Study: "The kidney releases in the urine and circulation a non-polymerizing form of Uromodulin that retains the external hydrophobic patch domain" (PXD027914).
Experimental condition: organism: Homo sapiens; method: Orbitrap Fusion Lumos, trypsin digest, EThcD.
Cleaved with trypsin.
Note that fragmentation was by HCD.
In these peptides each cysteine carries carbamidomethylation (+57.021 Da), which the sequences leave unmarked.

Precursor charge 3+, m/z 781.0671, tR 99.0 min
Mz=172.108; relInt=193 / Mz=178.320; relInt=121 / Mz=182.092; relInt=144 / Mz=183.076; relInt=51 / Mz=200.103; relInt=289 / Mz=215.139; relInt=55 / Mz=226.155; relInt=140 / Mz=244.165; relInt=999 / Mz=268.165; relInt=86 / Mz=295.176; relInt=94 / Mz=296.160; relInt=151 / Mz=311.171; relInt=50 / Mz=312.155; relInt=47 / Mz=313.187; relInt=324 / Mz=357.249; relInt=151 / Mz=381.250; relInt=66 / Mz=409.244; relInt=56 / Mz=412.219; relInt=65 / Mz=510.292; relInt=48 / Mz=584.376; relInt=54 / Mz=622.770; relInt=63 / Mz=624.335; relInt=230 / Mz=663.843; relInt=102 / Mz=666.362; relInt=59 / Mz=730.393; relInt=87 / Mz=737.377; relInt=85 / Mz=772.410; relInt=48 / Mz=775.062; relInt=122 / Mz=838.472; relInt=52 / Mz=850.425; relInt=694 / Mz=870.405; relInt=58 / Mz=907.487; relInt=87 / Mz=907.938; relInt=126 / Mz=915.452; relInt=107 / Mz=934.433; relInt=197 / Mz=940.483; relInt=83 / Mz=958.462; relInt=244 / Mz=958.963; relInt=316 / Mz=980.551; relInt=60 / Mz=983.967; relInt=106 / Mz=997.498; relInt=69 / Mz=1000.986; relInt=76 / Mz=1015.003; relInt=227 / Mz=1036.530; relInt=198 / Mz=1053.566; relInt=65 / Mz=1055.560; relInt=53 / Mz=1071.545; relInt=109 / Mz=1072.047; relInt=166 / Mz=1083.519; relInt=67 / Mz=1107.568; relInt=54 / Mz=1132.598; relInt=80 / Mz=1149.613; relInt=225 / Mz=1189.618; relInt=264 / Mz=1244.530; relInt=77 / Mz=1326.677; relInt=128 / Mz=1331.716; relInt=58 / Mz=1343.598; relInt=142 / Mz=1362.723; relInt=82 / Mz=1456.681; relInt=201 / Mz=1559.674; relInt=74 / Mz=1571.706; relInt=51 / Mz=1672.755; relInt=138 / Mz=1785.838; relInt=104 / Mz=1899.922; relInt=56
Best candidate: QAILTDPEFHGGSFQEAGVIPK [99%]
Modifications: none
Elemental formula: C106H161N27O33
Precursor error: +1.9 ppm
Share of listed intensity explained: 68%
Backbone bonds with an ion: 12 of 21
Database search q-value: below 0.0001
Order taken from the database: Q1-A2, P7-E8, G12-E16, A17-V19, P21-K22
Explained peaks:
172.108  a(2)+
182.092  b(2)-H2O+
183.076  b(2)-NH3+
200.103  b(2)+
215.139  internal-LT
226.155  y(2)-H2O+
244.165  y(2)+
295.176  b(3)-H2O+
296.160  b(3)-NH3+
313.187  b(3)+
357.249  y(3)+
409.244  b(4)-NH3+
510.292  b(5)-NH3+
584.376  y(6)+
624.335  b(6)-H2O+
663.843  y(13)++
737.377  y(14)++
775.062  prec-H2O+++
850.425  y(16)++
870.405  b(16)-H2O++
907.938  y(17)++
934.433  b(18)-H2O++
958.462  y(18)++
958.963  y(18)++ isotope
983.967  b(19)-H2O++
997.498  b(9)-H2O+
1015.003  y(19)++
1071.545  y(20)++
1072.047  y(20)++ isotope
1132.598  y(11)+
1189.618  y(12)+
1326.677  y(13)+